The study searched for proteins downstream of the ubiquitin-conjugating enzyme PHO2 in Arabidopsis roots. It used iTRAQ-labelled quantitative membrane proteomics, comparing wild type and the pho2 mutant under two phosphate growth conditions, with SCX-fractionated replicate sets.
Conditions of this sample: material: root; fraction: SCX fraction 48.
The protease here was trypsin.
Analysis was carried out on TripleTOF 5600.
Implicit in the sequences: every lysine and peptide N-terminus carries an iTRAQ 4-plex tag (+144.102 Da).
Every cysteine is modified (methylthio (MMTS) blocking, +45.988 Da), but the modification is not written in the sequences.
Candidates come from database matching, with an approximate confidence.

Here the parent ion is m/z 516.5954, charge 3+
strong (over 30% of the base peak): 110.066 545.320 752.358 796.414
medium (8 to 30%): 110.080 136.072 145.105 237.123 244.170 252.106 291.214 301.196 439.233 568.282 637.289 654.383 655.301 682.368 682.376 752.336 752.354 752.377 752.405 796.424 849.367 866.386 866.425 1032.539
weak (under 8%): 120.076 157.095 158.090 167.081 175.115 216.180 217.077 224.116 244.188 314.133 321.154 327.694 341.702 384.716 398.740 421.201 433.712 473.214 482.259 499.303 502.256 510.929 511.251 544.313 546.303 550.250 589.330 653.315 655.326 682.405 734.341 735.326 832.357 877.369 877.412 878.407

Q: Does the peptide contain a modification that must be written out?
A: The answer is no.

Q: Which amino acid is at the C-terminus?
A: That is arginine (R).

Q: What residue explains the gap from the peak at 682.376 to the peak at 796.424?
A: The interval measures 114.048 and matches asparagine (N), residue mass 114.043.

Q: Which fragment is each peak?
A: y1-NH3 158.090 | a1 216.180 | b2 301.196 | int PSE 314.133 | y2-NH3 321.154 | y7^2 433.712 | y3 439.233 | precursor-NH3^3 510.929 | b4 545.320 | y4 568.282 | y5-H2O 637.289 | a5 654.383 | y5 655.301 | b5 682.376 | y6-H2O 734.341 | y6-NH3 735.326 | y6 752.358 | b6 796.424 | y7-NH3 849.367 | y7 866.386

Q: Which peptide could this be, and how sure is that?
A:
  VGPFHNPSETYR, confident, 99%

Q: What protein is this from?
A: Transmembrane 9 superfamily member 2 (TMN2, Q940S0), residues 44 to 55 (shared; other genes: 9).

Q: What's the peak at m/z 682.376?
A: Peak at m/z 682.376, assigned b5: the first 5 residues (VGPFH), charge 1+.

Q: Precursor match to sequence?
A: The computed m/z is 516.5956; the error is therefore -0.4 ppm.